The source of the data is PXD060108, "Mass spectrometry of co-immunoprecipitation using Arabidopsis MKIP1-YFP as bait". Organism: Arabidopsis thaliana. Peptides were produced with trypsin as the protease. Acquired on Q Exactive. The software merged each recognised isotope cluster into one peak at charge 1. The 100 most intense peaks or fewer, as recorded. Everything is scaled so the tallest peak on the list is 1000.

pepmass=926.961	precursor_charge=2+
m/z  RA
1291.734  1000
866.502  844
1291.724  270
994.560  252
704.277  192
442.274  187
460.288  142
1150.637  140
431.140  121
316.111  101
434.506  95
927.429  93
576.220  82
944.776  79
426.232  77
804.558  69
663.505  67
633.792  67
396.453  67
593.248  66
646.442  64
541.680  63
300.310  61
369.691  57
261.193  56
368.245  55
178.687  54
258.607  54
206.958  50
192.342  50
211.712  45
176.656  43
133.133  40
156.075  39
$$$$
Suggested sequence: MDDEAPTVQPDLVPVAR (fairly confident)
PTMs: none
Formula: C79H129N21O28S
Calculated monoisotopic mass: 1851.9037 Da
Cleavages seen: 4 of 16
Measured neutral mass: 1851.907 Da
Residues whose order the peaks leave open: M1-A5, P6-V8, P10-V13, P14-R17
Ion assignments:
442.27	y4
866.50	y8
994.56	y9
1291.73	y12
316.11	DEA internal
426.23	PTVQ internal
431.14	DDEA internal